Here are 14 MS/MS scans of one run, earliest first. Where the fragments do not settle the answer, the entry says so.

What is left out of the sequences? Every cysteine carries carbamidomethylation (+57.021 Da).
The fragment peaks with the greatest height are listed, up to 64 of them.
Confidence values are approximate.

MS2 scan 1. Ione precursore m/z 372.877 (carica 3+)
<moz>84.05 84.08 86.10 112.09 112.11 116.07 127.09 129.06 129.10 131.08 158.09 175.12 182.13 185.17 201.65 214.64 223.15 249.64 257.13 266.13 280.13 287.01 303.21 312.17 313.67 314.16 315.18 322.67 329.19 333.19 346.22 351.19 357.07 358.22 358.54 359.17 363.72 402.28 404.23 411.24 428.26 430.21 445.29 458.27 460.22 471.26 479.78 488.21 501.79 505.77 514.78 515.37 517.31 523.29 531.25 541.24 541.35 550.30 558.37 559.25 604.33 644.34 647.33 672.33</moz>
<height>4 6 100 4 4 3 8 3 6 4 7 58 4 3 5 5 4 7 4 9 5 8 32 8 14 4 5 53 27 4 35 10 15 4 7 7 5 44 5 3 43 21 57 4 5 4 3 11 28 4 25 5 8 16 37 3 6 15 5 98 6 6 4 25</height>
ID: ASRDEIVK(carb)R
Conf.: 90%
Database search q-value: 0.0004
Species: Candidatus Nitrospira
Fragment ions: imm. L/I = 86.10; b5 = 559.25; y1 = 175.12; y3 = 445.29; y3-NH3 = 428.26; a5 = 531.25; y2 = 346.22; y2-NH3 = 329.19; y8-NH3^2 = 514.78; b6 = 672.33; b4 = 430.21; y8^2 = 523.29; int. SRDE = 488.21; int. SRD = 359.17; b3^2 = 158.09; a6 = 644.34; y4-NH3 = 541.35; y4 = 558.37; b5^2 = 280.13; y3-NH3^2 = 214.64; b3 = 315.18; a2 = 131.08; imm. R-NH3 = 112.09; y3^2 = 223.15; y7-NH3^2 = 471.26; imm. E-H2O = 84.05; b5-H2O = 541.24; y7^2 = 479.78

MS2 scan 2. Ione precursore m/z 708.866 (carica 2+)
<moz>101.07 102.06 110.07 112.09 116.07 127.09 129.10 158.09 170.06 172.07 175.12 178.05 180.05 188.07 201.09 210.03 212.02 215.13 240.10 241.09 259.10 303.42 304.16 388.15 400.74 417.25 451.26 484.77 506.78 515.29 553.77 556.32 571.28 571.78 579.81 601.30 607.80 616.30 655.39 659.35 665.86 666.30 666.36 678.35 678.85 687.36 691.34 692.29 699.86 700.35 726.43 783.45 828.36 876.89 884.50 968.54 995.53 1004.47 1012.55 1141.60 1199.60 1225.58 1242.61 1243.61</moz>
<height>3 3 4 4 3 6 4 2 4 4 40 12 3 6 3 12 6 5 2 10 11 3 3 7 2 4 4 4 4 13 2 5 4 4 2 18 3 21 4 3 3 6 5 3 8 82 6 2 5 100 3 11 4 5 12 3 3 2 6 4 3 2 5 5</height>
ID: (carb)-GSAEQTGAVRIER
Conf.: 90%
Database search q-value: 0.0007
Species: Candidatus Nitrospira
Fragment ions: precursor-NH3^2 = 700.35; y1 = 175.12; y9^2 = 515.29; y8-NH3 = 884.50; b3 = 259.10; y7-NH3 = 783.45; b3-H2O = 241.09; b4 = 388.15; y9-NH3 = 1012.55; b2 = 188.07; b12+i = 1243.61; precursor-H2O^2 = 699.86; y4-NH3 = 556.32; b12 = 1242.61; b2-H2O = 170.06; y3 = 417.25; y9-NH3^2 = 506.78; imm. R-NH3 = 112.09; y10-NH3 = 1141.60; y8^2 = 451.26; y5-NH3 = 655.39; y6-NH3 = 726.43; imm. Q = 101.07; imm. E = 102.06; int. AE = 201.09; y2 = 304.16; b12-NH3 = 1225.58; y1-NH3 = 158.09; y10^2 = 579.81; y7^2 = 400.74

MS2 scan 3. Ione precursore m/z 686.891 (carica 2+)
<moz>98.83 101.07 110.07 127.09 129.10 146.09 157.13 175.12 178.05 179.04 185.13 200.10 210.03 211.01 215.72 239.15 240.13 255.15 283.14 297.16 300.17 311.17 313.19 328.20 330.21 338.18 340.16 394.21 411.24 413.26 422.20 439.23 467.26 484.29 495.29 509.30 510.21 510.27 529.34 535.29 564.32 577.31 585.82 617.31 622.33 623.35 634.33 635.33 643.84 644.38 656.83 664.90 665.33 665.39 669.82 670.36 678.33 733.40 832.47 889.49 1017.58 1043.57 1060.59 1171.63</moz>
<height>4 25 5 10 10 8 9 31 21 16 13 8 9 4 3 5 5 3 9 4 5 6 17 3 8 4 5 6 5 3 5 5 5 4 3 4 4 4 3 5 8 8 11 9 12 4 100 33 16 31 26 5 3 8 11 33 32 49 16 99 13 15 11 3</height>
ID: IAQK(carb)GVVPAQYR
Conf.: 90%
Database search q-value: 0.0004
Species: Candidatus Nitrospira
Fragment ions: y5 = 634.33; y8 = 889.49; y6 = 733.40; y1 = 175.12; imm. Q = 101.07; b3 = 313.19; y7 = 832.47; y9-NH3 = 1043.57; b2 = 185.13; b10-H2O = 1017.58; y9 = 1060.59; y5-NH3 = 617.31; a2 = 157.13; int. AQ = 200.10; b4-NH3 = 467.26; int. QK(carb) = 300.17; int. PAQ = 297.16; b4 = 484.29; b10-H2O^2 = 509.30; y2 = 338.18; b6-NH3 = 623.35; int. K(carb)GV = 328.20; y10-NH3 = 1171.63

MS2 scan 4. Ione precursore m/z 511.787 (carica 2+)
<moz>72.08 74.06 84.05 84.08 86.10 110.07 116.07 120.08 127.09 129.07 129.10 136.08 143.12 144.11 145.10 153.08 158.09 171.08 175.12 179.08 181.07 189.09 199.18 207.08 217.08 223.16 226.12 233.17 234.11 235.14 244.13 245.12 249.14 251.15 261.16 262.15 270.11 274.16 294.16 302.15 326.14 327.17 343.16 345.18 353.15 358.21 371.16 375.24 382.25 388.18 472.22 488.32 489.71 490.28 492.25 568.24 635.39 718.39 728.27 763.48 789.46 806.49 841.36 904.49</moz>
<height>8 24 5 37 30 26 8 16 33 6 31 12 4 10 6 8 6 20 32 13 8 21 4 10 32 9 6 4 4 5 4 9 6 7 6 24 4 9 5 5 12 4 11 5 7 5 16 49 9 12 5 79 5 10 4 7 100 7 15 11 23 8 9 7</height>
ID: TDK(carb)FIISR
Conf.: 85%
Runners-up: (carb)-TDKFIISR - 5%
The peaks do not settle the modification site.
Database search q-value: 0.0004
Species: Candidatus Nitrospira
Fragment ions under the best match: y5 = 635.39; y4 = 488.32; y3 = 375.24; b2 = 217.08; y1 = 175.12; imm. L/I = 86.10; a1 = 74.06; y2 = 262.15; y6-NH3 = 789.46; a2 = 189.09; imm. F = 120.08; b3-NH3 = 371.16; b3 = 388.18; y2-NH3 = 245.12; y6 = 806.49; y7-NH3 = 904.49; int. FI = 261.16; y1-NH3 = 158.09; y3-NH3 = 358.21; int. FI-CO = 233.17

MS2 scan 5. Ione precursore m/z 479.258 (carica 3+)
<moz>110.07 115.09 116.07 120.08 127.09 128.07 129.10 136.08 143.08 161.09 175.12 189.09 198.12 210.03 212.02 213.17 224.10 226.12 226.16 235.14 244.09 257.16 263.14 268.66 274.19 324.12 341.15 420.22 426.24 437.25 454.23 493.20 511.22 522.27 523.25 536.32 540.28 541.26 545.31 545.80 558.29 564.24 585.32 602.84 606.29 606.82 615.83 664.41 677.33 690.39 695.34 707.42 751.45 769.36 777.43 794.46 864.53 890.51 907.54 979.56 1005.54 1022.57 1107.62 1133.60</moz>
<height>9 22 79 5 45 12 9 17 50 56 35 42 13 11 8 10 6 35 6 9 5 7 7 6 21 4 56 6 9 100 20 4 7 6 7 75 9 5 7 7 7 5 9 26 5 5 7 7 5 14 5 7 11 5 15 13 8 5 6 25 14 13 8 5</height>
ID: STPQDLSK(carb)VYVR
Conf.: 90%
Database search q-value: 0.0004
Species: Candidatus Nitrospira
Fragment ions: y3 = 437.25; y4 = 536.32; int. PQD = 341.15; a2 = 161.09; b2 = 189.09; int. PQ = 226.12; y1 = 175.12; y2 = 274.19; int. PQDL = 454.23; imm. Y = 136.08; y6-NH3 = 777.43; y8-NH3 = 1005.54; y5-NH3 = 690.39; y6 = 794.46; y8 = 1022.57; int. PQ-CO = 198.12; int. VY-CO = 235.14; int. VY = 263.14; y2-NH3 = 257.16; y10-NH3^2 = 615.83; b5-H2O = 511.22; y5 = 707.42; y4^2 = 268.66; y7 = 907.54; y3-NH3 = 420.22; int. PQDLS = 541.26; int. QD = 244.09; y9-NH3 = 1133.60; y7-NH3 = 890.51

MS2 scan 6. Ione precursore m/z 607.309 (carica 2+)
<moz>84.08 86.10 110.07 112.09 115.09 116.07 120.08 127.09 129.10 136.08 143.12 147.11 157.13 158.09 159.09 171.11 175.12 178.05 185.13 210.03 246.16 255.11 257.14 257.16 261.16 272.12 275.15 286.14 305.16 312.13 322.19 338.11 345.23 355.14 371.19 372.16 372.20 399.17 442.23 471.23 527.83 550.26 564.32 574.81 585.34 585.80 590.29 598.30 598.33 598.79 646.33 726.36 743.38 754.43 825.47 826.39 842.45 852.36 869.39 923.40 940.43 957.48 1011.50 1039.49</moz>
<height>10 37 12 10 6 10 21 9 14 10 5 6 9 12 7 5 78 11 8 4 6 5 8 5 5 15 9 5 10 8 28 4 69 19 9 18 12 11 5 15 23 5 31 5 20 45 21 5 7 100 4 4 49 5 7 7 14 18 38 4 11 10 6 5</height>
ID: (carb)-GRDVPWDAVR
Conf.: 85%
Runners-up: none of these - 15%
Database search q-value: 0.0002
Species: Candidatus Nitrospira
Fragment ions: precursor-NH3^2 = 598.79; y1 = 175.12; y3 = 345.23; y6 = 743.38; b7 = 869.39; b3-NH3 = 355.14; b3 = 372.16; b7-NH3 = 852.36; b4 = 471.23; y7 = 842.45; y6^2 = 372.20; y1-NH3 = 158.09; b8 = 940.43; int. PWD = 399.17; imm. R-NH3 = 112.09; y8 = 957.48; b2 = 257.14; imm. W = 159.09; a9 = 1011.50; int. AV = 171.11; b9 = 1039.49; y2-NH3 = 257.16; int. AV-CO = 143.12; int. DAV = 286.14; y6-NH3 = 726.36; y5 = 646.33; b8-NH3 = 923.40

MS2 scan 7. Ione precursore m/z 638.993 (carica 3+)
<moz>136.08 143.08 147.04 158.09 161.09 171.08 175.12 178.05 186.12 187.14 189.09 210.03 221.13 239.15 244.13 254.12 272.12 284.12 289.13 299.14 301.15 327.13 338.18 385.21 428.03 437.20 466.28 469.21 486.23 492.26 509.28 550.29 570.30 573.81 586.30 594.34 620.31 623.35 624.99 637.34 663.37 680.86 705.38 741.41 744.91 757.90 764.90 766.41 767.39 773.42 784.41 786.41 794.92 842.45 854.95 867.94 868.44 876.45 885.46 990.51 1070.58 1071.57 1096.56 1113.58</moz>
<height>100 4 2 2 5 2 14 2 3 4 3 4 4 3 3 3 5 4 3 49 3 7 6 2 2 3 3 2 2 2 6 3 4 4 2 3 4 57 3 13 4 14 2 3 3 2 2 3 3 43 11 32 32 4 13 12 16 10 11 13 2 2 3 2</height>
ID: YYGK(carb)DVRPTEILMMR
Conf.: 90%
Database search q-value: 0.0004
Species: Candidatus Nitrospira
Fragment ions: imm. Y = 136.08; y10^2 = 623.35; a2 = 299.14; y13^2 = 794.92; y13-NH3^2 = 786.41; y14-NH3^2+i = 868.44; y11^2 = 680.86; y1 = 175.12; y8 = 990.51; y14-NH3^2 = 867.94; y14^2 = 876.45; b2 = 327.13; y5 = 663.37; y9^2 = 573.81; y4 = 550.29; y2-NH3 = 289.13; y3 = 437.20; y12^2 = 766.41; y12-NH3^2 = 757.90; y1-NH3 = 158.09

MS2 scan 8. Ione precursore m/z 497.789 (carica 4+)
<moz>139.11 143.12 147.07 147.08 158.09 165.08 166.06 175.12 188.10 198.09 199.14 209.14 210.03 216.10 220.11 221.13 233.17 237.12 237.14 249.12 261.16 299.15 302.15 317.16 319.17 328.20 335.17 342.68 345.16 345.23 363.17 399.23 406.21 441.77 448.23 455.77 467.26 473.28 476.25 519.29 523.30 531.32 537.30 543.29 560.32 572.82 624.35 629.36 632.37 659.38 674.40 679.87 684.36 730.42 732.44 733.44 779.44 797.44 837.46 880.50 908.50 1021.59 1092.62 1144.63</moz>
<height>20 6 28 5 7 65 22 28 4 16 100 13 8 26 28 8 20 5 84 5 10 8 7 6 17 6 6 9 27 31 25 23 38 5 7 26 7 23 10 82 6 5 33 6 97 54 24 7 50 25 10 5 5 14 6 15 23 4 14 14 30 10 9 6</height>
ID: VHPGGVHLLYALAVSQGLR isolated at M+1
Conf.: 99%
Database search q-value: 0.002
Species: Candidatus Nitrospira
Fragment ions: y5 = 560.32; b2 = 237.14; b11^2 = 572.82; b10^2 = 537.30; y3 = 345.23; y1 = 175.12; b9^2 = 455.77; y6 = 659.38; b8^2 = 399.23; y4 = 473.28; y7 = 730.42; a2 = 209.14; b7^2 = 342.68; y1-NH3 = 158.09; b12^2 = 629.36; b5 = 448.23; b11 = 1144.63; y5-NH3 = 543.29; y3-NH3 = 328.20; b7 = 684.36; b8 = 797.44

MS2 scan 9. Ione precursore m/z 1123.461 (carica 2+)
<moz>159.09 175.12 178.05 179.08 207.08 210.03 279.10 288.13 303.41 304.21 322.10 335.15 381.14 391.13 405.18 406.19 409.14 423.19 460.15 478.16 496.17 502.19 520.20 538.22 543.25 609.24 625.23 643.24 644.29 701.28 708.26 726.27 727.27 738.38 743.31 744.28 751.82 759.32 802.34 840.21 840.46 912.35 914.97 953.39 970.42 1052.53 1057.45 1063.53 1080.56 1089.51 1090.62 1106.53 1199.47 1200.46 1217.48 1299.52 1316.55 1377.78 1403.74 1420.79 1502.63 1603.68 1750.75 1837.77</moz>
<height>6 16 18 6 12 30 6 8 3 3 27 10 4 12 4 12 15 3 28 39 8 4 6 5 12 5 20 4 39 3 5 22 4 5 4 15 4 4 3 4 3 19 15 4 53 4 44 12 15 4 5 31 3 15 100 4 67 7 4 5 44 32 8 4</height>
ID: (carb)-YDSSFTWVCSPNDTHACR
Conf.: 90%
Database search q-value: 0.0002
Species: Candidatus Nitrospira
Fragment ions: y10 = 1217.48; y11 = 1316.55; y8 = 970.42; y9 = 1057.45; y12 = 1502.63; y5 = 644.29; b4-H2O = 478.16; y13 = 1603.68; b2 = 322.10; b6-H2O = 726.27; b5-H2O = 625.23; b7-H2O = 912.35; y1 = 175.12; b3 = 409.14; y10-NH3 = 1200.46; b6 = 744.28; y3 = 406.19; b3-H2O = 391.13; b1 = 207.08; y4 = 543.25; y2 = 335.15; b4 = 496.17; int. TW = 288.13; y14 = 1750.75; imm. W = 159.09; a1 = 179.08; y10^2 = 609.24; y12^2 = 751.82; b5 = 643.24; y12-NH3^2 = 743.31; y6 = 759.32; y15 = 1837.77; y11-NH3 = 1299.52; y8-NH3 = 953.39; a3 = 381.14; y13^2 = 802.34; int. SSFT = 423.19; y10-H2O = 1199.47

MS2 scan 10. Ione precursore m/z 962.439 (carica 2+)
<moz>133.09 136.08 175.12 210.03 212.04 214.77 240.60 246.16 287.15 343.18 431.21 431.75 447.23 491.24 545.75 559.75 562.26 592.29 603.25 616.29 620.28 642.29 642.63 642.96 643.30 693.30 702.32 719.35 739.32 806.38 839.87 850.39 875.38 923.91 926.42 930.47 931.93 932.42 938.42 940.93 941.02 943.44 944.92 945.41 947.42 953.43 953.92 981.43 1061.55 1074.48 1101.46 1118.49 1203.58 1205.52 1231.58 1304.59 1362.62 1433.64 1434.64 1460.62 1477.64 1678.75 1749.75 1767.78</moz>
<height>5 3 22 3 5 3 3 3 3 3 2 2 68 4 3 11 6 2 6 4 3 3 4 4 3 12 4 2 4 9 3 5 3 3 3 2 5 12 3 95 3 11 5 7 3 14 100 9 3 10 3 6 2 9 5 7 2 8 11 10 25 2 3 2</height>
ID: (carb)-GSFREVMMHIMDSNAR
Conf.: 50%
Runners-up: none of these - 50%
Fragment ions: precursor-NH3^2 = 953.92; y4 = 447.23; b12 = 1477.64; y1 = 175.12; precursor-H2O^2 = 953.43; y6 = 693.30; y12+i = 1434.64; b9^2 = 559.75; y8 = 943.44; y9 = 1074.48; b12-NH3 = 1460.62; b8 = 981.43; y10 = 1205.52; y7 = 806.38; y12 = 1433.64; y11 = 1304.59; b9 = 1118.49; y5 = 562.26; b7 = 850.39; b10 = 1231.58; b4 = 491.24; b12^2 = 739.32; b10^2 = 616.29; b6-NH3 = 702.32; y2 = 246.16; y8-NH3 = 926.42; b15 = 1749.75; b5 = 620.28; b15^2 = 875.38; b9-NH3 = 1101.46; b14^2 = 839.87; y3-NH3 = 343.18; b6 = 719.35; a10 = 1203.58; b11 = 1362.62; a5 = 592.29

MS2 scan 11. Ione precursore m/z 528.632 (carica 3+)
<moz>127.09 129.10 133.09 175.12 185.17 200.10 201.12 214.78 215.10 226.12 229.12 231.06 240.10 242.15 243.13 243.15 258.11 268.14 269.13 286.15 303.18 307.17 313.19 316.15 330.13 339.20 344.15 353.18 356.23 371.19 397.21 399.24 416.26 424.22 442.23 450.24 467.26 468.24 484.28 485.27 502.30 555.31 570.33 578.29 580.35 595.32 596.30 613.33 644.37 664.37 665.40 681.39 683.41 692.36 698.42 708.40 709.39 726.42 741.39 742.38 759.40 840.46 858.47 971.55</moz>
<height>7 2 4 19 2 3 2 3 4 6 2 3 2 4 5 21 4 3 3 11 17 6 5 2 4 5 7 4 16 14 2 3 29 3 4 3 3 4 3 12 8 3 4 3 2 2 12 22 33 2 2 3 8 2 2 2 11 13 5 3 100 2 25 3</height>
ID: AK(carb)LEQLVDDLIQR
Conf.: 65%
Runners-up: (carb)-AKLEQLVDDLIQR - 25%
The peaks do not settle the modification site.
Species: Candidatus Nitrospira
Fragment ions under the best match: y6 = 759.40; y5 = 644.37; y3 = 416.26; y7 = 858.47; b5 = 613.33; b2 = 243.15; y1 = 175.12; y2 = 303.18; b3 = 356.23; int. LEQ = 371.19; b6 = 726.42; b4 = 485.27; b5-NH3 = 596.30; y2-NH3 = 286.15; b6-NH3 = 709.39; int. DDL = 344.15; b2-NH3 = 226.12; b5^2 = 307.17; b3-NH3 = 339.20; int. LE = 243.13; y6-H2O = 741.39; b4-NH3 = 468.24; int. EQ = 258.11; int. QL = 242.15; int. LEQ-H2O = 353.18; int. VDD = 330.13; int. VD = 215.10; y3-NH3 = 399.24; int. LEQL = 484.28; y6-NH3 = 742.38; y8 = 971.55; b4-H2O = 467.26; int. DD = 231.06; int. EQ-H2O = 240.10; y7-H2O = 840.46; int. DL-CO = 201.12; b5-H2O = 595.32; b6-H2O = 708.40; int. DL = 229.12; a6 = 698.42

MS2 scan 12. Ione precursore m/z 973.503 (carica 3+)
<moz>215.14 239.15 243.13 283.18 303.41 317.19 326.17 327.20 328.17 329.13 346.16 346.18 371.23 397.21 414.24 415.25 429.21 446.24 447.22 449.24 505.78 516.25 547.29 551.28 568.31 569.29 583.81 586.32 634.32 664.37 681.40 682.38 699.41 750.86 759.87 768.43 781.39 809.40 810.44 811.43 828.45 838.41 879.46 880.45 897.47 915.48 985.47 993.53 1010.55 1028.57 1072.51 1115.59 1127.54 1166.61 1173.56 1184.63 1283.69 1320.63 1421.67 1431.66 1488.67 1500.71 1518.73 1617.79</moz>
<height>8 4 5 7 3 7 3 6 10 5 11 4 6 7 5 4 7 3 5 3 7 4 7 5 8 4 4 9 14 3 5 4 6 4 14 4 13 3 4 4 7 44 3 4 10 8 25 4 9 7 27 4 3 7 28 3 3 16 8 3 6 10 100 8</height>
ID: EITAK(carb)LESLSSVVPTFTSFGFSTEAAR
Conf.: 90%
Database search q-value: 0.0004
Species: Candidatus Nitrospira
Fragment ions: y14 = 1518.73; y8 = 838.41; y11 = 1173.56; y10 = 1072.51; y9 = 985.47; y12 = 1320.63; y14^2 = 759.87; y6 = 634.32; y7 = 781.39; y14-H2O = 1500.71; b8-H2O = 897.47; int. PTF-H2O = 328.17; b9-H2O = 1010.55; b5 = 586.32; y13 = 1421.67; b8 = 915.48; y15 = 1617.79; b5-H2O = 568.31; a2 = 215.14; b9-H2O^2 = 505.78; y3 = 317.19; b9 = 1028.57; y4-NH3 = 429.21; b7 = 828.45; y5 = 547.29; b4-H2O = 397.21; b6 = 699.41; b2 = 243.13; b6-H2O = 681.40; int. PTFT = 447.22; int. K(carb)LE = 414.24; b5-NH3 = 569.29; b6-NH3 = 682.38; b7-H2O = 810.44; y14-H2O^2 = 750.86; b7-NH3 = 811.43; int. PTF = 346.18; b10 = 1115.59; b3-H2O = 326.17; y4 = 446.24; b11-H2O = 1184.63; b12-H2O = 1283.69; b8-H2O^2 = 449.24; y15^2 = 809.40

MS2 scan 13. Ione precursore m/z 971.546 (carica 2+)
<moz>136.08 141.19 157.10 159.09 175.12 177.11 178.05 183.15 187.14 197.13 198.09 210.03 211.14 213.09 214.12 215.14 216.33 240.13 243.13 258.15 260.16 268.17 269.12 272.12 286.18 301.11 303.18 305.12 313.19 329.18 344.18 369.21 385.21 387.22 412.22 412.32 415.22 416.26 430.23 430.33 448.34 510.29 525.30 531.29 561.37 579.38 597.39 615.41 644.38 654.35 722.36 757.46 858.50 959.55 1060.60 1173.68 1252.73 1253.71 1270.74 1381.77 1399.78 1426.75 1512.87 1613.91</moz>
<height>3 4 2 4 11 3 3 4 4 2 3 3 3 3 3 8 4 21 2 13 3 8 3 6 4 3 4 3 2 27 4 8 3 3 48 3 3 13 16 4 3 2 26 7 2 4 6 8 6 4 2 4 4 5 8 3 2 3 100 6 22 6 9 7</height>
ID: (carb)-TLATLEPLTTTLLDIQR
Conf.: 90%
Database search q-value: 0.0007
Species: Candidatus Nitrospira
Fragment ions: y11 = 1270.74; b4-H2O = 412.22; b3 = 329.18; b5-H2O = 525.30; y12 = 1399.78; b2-H2O = 240.13; b4 = 430.23; y3 = 416.26; b2 = 258.15; y1 = 175.12; y13 = 1512.87; y9 = 1060.60; int. TL = 215.14; int. LAT-H2O = 268.17; y14 = 1613.91; y4 = 531.29; y5 = 644.38; y12-H2O = 1381.77; y8 = 959.55; int. LAT = 286.18; y2 = 303.18; int. TLE = 344.18; int. PL-CO = 183.15; y7 = 858.50; y6 = 757.46; int. TL-CO = 187.14; b6-H2O = 654.35; int. PL = 211.14; y11-NH3 = 1253.71; int. ATLE = 415.22; y10 = 1173.68; int. LE = 243.13; int. TL-H2O = 197.13; y11-H2O = 1252.73

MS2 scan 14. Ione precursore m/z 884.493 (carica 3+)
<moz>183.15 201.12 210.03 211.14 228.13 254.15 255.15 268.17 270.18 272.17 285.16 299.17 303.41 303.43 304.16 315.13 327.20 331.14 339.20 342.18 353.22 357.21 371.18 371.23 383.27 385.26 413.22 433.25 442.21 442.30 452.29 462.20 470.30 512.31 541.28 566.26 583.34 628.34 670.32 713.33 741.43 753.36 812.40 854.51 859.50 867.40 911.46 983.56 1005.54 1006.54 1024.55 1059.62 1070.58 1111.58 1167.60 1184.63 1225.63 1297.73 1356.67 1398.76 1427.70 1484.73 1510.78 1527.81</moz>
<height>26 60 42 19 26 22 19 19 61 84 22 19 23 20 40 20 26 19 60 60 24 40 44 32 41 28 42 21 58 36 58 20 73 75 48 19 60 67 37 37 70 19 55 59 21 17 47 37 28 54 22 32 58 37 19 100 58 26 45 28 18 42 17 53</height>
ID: SLVGLIPLCAVETLNSELIDQLPR isolated at M+1
Conf.: 99%
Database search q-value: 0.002
Species: Candidatus Nitrospira
Fragment ions: y10 = 1184.63; y2 = 272.17; b5 = 470.30; y6 = 741.43; y5 = 628.34; int. LVG = 270.18; b4-H2O = 339.20; b2 = 201.12; y7 = 854.51; y9 = 1070.58; b5-H2O = 452.29; int. PLCA = 442.21; y13 = 1527.81; int. PLCAV = 541.28; int. PLC = 371.18; int. LVGL = 383.27; b4 = 357.21; int. PLCAVE = 670.32; y8 = 983.56; a5 = 442.30; y3 = 385.26; y12 = 1398.76; int. CAV = 331.14; y2-NH3 = 255.15; y10-NH3 = 1167.60; y13-NH3 = 1510.78

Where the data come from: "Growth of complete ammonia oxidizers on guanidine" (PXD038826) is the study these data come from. Sampled organism(s): Candidatus Nitrospira inopinata. The digesting enzyme was trypsin. Note that the data were acquired on Q Exactive HF with HCD fragmentation.